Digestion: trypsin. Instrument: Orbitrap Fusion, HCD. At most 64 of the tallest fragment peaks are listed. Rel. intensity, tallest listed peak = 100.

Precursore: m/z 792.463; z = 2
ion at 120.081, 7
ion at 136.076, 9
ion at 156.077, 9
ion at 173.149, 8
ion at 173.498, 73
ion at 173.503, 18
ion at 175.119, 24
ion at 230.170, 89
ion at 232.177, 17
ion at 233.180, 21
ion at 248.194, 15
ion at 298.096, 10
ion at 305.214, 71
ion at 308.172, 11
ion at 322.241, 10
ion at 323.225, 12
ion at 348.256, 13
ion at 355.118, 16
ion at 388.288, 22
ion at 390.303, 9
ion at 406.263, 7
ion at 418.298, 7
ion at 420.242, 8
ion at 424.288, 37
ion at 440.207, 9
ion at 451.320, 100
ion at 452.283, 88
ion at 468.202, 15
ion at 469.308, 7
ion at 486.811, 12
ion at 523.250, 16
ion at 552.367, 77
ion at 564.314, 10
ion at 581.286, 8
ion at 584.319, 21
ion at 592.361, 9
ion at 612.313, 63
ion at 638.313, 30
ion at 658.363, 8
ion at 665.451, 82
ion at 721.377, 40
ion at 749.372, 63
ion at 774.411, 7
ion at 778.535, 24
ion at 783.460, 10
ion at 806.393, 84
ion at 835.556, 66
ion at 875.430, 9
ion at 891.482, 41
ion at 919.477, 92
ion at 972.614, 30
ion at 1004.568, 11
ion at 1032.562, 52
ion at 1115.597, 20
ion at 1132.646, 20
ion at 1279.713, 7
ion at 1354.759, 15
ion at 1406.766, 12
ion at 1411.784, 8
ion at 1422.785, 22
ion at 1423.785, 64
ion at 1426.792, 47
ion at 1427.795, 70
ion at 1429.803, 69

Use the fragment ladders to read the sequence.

The precursor m/z of 792.463 at charge 2+ translates to a neutral mass of 1582.911 Da.

Here is the y series, read from the C-terminus and starting from water plus a proton (19.018):
y1 451.320: +432.302 = K(+304.21)
y2 552.367: +101.047 = T
y3 665.451: +113.084 = L/I
y4 778.535: +113.084 = L/I
y5 835.556: +57.021 = G
y6 972.614: +137.058 = H
y7 1132.646: +160.032 = C(+57.02)
From the end of the y ladder to the whole peptide (MH+): 451.27 = F with the terminal +304.21

b series, read from the N-terminus, starting from a proton (1.007):
b1 452.283: +451.276 = F with the terminal +304.21
b2 612.313: +160.030 = C(+57.02)
b3 749.372: +137.059 = H
b4 806.393: +57.021 = G
b5 919.477: +113.084 = L/I
b6 1032.562: +113.085 = L/I
How far from the last b ion to MH+ minus water? 533.35 = possibly K(+304.21) + T

It matches [TMTpro]-FC[Carbamidomethyl]HGILTK[TMTpro], which is 1582.915 Da by calculation. Caveat: nothing in these steps tells L from I.

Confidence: very high, 99%
Peak labels: 451.320 y1, 919.477 b5, 452.283 b1, 806.393 b4, 665.451 y3, 552.367 y2, 305.214 tag ion, 835.556 y5, 612.313 b2, 749.372 b3, 1032.562 b6, 891.482 a5, 721.377 a3, 424.288 a1, 972.614 y6, 778.535 y4, 584.319 a2, 1115.597 b7-H2O, 1132.646 y7, 355.118 int(C[Carbamidomethyl]HG), 468.202 int(C[Carbamidomethyl]HGI), 486.811 y6²⁺, 1004.568 a6, 308.172 int(HGI), 298.096 int(C[Carbamidomethyl]H), 783.460 parent-H2O²⁺, 120.081 Imm-F